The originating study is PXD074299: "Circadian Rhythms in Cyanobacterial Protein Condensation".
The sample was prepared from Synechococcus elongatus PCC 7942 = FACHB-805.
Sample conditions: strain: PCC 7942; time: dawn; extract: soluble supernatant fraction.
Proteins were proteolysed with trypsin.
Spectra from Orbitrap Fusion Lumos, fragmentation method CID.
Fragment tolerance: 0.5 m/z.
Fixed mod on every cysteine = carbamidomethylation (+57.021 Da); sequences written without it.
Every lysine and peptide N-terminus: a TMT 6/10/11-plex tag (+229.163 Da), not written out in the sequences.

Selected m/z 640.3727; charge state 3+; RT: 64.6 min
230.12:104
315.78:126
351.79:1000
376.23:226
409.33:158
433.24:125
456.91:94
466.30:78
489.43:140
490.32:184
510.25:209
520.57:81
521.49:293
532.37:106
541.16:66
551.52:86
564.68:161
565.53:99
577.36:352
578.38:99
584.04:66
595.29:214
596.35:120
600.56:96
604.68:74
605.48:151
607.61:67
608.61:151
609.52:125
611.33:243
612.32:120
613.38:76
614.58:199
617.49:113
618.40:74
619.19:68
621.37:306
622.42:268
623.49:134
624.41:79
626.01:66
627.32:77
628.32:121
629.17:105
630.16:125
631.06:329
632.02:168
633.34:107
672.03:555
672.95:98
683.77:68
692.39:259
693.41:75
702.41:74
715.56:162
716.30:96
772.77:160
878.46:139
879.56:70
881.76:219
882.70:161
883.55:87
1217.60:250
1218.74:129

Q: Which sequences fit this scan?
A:
#1 KDPLESVDSGGK - 99%

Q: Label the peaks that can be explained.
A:
  376.23 y1
  433.24 y2
  490.32 y3
  577.36 y4
  692.39 y5
  878.46 y7
  1217.60 y10
  702.41 b2
  351.79 b2^2+
  456.91 b4^2+
  521.49 b5^2+
  614.58 b7^2+
  672.03 b8^2+
  715.56 b9^2+
  605.48 b7-H2O^2+
  578.38 y4 isotope
  693.41 y5 isotope
  879.56 y7 isotope
  1218.74 y10 isotope

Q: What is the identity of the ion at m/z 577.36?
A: You are looking at y4 at m/z 577.36, which corresponds to the last 4 residues (SGGK), charge 1+.

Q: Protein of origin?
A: Mg-protoporphyrin IX chelatase (Synpcc7942_0583, Q31QQ4), residues 329 to 340.